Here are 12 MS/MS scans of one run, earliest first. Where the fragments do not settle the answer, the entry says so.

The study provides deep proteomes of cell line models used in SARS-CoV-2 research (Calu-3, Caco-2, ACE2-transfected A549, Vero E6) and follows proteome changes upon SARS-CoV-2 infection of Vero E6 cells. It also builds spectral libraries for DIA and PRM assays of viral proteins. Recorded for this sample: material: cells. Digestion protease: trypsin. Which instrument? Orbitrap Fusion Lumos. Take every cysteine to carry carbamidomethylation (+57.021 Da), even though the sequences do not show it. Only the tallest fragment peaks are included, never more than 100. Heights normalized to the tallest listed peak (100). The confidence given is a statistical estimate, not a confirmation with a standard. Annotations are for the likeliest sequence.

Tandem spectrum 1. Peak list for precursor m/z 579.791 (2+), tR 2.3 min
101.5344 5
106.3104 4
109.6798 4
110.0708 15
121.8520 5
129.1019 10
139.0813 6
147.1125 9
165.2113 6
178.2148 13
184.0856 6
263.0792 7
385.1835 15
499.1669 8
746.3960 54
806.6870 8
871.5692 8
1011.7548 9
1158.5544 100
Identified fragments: nothing assigned
Interpretation: unidentified

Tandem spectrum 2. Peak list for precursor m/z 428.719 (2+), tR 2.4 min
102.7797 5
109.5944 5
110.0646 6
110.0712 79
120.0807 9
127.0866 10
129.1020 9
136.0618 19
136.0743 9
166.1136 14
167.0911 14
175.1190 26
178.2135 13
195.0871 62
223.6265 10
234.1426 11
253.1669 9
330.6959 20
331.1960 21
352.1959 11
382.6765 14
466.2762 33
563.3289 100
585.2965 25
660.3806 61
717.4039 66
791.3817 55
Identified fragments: nothing assigned
Interpretation: unidentified

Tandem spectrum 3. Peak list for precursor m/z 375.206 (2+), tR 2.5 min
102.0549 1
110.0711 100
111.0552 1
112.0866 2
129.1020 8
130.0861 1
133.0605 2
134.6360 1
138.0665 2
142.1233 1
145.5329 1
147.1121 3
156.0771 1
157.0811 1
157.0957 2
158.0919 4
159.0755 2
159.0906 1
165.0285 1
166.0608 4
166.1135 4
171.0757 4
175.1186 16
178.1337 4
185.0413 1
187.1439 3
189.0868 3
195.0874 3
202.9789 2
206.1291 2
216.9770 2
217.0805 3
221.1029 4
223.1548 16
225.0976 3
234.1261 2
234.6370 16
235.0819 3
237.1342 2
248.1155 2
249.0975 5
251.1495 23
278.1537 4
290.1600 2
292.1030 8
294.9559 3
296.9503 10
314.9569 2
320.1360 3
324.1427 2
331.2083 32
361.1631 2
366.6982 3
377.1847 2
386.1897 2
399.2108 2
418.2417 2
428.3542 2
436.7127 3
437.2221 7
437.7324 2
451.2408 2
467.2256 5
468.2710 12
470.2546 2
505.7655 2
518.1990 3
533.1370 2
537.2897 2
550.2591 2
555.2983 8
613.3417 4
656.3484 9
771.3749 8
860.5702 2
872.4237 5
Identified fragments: nothing assigned
Interpretation: unknown

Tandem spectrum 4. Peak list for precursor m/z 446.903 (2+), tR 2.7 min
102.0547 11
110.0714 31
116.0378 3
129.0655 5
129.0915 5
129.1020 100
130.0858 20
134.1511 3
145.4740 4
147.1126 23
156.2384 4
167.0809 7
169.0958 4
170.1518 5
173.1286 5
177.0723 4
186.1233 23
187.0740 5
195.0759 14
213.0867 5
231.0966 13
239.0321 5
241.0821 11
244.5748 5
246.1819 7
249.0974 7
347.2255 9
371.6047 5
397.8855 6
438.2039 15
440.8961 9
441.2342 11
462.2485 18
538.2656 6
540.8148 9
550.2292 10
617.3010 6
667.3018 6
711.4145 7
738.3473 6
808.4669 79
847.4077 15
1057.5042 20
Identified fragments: nothing assigned
Interpretation: no confident match

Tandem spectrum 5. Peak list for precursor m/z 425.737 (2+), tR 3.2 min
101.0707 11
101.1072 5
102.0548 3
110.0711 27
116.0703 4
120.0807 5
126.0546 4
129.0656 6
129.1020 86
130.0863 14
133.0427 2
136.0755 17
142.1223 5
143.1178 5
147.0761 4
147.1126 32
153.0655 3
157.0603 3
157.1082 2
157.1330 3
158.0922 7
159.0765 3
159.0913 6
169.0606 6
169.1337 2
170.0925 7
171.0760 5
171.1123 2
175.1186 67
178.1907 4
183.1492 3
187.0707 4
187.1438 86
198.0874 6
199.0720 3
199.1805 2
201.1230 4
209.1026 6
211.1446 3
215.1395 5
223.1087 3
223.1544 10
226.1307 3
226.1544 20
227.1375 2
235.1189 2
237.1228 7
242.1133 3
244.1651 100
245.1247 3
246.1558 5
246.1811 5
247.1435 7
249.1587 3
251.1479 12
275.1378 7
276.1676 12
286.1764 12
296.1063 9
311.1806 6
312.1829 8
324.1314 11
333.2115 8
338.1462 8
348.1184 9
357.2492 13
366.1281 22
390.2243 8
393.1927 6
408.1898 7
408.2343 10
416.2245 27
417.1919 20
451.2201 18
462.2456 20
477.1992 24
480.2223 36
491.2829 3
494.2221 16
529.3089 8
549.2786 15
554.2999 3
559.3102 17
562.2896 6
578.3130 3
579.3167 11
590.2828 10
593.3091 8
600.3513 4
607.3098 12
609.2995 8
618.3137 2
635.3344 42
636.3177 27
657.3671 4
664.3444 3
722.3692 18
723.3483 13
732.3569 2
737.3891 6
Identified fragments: nothing assigned
Interpretation: unknown

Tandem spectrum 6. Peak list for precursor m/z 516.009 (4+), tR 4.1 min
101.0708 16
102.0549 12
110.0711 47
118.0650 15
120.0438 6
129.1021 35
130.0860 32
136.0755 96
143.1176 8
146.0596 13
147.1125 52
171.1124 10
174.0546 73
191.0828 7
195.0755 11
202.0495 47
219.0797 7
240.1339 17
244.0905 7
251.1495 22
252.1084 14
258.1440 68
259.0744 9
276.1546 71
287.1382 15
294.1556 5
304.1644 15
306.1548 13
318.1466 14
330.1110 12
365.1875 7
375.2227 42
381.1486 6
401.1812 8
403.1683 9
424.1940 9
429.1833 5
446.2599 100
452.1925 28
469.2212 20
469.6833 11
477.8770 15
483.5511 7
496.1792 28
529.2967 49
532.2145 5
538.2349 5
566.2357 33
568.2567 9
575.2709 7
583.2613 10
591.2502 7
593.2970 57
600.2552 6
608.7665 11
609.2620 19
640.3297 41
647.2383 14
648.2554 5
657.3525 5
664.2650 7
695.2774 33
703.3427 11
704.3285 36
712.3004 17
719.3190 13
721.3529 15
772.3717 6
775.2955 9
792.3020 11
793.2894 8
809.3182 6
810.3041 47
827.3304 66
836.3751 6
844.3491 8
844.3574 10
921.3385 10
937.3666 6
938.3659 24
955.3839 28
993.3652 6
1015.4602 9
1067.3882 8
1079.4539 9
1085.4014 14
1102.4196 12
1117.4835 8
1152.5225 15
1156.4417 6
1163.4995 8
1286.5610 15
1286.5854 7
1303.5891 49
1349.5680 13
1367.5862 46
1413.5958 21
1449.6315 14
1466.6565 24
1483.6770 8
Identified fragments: nothing assigned
Interpretation: no peptide assigned

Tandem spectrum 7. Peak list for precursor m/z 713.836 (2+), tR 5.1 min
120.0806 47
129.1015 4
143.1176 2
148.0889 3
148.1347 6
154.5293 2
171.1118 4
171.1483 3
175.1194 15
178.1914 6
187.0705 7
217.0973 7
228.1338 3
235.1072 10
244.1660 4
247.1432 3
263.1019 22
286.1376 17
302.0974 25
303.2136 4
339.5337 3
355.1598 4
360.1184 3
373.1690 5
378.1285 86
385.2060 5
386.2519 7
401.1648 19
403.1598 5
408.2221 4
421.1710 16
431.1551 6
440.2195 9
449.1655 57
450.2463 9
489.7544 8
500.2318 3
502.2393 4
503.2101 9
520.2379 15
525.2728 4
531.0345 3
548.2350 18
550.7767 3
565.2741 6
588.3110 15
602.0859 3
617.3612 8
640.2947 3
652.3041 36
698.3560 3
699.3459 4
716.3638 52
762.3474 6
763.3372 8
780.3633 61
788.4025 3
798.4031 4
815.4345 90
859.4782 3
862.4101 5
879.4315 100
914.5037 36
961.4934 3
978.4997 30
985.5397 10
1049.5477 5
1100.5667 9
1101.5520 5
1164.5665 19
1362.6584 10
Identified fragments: nothing assigned
Interpretation: unassigned

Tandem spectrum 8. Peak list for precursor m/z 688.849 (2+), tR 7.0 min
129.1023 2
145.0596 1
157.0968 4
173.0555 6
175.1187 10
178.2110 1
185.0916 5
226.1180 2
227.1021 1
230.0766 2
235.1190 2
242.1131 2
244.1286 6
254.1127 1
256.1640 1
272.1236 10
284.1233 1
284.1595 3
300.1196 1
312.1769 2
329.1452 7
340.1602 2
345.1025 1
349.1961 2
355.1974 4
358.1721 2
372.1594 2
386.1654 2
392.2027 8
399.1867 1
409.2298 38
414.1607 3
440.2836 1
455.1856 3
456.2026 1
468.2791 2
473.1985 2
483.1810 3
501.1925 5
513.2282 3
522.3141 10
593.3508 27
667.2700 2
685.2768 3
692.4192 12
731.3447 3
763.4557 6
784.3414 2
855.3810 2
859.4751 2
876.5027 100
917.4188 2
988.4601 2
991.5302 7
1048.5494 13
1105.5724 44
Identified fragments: nothing assigned
Interpretation: unknown

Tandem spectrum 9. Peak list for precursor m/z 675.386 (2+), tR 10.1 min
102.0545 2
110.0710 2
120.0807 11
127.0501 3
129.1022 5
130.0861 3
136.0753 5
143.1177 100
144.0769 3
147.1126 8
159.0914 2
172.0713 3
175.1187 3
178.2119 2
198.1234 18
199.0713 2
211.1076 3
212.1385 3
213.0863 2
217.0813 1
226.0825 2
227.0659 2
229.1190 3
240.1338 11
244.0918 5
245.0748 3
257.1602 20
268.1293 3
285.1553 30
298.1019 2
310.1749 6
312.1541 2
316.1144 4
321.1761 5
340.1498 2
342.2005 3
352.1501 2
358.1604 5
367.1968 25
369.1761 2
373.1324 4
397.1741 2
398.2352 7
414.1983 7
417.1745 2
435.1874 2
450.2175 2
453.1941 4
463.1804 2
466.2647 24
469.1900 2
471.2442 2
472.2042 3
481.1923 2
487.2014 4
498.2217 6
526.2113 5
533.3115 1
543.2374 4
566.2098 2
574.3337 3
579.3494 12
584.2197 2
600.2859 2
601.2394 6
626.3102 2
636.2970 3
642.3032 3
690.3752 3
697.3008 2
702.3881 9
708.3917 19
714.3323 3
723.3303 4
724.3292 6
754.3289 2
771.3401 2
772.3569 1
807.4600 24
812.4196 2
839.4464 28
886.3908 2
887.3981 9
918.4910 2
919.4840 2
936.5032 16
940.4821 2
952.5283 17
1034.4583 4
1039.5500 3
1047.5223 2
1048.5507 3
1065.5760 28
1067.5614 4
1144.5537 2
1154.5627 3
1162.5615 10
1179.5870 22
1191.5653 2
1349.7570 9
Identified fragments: nothing assigned
Interpretation: unknown

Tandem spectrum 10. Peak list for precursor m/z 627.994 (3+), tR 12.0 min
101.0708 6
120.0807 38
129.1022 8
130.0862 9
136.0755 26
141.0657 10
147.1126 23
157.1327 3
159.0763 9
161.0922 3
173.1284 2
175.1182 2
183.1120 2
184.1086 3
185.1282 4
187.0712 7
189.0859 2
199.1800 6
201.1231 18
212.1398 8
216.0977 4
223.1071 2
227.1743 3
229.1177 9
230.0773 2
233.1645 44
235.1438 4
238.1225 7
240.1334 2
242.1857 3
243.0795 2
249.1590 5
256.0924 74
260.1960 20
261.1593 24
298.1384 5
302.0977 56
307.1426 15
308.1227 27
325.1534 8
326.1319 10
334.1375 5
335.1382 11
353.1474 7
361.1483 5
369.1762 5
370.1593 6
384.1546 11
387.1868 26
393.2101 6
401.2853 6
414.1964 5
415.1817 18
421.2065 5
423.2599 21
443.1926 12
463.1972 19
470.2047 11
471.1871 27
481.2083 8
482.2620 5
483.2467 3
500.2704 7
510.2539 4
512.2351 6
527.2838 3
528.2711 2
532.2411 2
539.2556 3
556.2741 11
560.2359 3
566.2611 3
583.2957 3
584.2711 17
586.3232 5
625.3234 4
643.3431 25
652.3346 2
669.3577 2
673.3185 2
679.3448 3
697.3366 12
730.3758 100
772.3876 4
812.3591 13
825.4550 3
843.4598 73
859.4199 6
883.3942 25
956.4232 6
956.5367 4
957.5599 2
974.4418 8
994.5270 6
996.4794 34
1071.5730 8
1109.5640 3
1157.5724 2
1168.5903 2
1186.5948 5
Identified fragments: nothing assigned
Interpretation: none found

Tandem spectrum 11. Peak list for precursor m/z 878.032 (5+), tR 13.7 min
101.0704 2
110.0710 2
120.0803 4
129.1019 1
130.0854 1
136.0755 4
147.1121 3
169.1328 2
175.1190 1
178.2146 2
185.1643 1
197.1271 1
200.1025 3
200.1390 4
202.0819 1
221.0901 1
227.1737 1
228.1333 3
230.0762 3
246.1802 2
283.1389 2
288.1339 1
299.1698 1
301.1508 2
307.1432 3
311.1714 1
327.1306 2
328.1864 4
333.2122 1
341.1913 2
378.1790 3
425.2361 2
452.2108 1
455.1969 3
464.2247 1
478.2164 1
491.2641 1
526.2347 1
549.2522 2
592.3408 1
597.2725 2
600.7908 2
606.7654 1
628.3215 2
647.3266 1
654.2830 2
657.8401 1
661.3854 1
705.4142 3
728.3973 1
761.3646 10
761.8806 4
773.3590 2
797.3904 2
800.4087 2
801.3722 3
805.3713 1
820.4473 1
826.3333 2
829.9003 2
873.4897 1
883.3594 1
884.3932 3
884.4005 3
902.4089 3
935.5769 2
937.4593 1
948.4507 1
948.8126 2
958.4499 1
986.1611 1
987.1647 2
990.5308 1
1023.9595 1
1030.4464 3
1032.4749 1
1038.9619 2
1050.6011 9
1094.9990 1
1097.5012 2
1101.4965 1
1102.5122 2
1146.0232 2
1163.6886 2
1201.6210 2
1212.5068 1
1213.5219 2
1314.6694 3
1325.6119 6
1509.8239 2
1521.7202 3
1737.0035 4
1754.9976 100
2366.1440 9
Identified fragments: nothing assigned
Interpretation: unidentified

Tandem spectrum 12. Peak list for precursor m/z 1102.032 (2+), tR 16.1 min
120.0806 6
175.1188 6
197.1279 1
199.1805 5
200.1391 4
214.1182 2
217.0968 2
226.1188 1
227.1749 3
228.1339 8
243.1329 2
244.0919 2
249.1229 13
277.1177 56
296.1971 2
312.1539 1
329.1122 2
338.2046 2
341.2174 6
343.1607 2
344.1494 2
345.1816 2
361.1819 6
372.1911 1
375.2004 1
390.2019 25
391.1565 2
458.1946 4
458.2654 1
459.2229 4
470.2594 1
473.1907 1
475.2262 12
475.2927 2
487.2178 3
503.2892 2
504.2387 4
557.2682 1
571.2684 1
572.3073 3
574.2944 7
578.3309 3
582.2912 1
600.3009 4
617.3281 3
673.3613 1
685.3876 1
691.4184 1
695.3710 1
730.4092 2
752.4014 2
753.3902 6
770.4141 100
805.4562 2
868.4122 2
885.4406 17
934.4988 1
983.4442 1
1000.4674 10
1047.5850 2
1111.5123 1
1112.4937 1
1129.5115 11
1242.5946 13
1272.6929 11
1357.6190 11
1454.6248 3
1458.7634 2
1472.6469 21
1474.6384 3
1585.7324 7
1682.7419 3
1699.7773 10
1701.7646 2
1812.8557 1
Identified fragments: nothing assigned
Interpretation: unassigned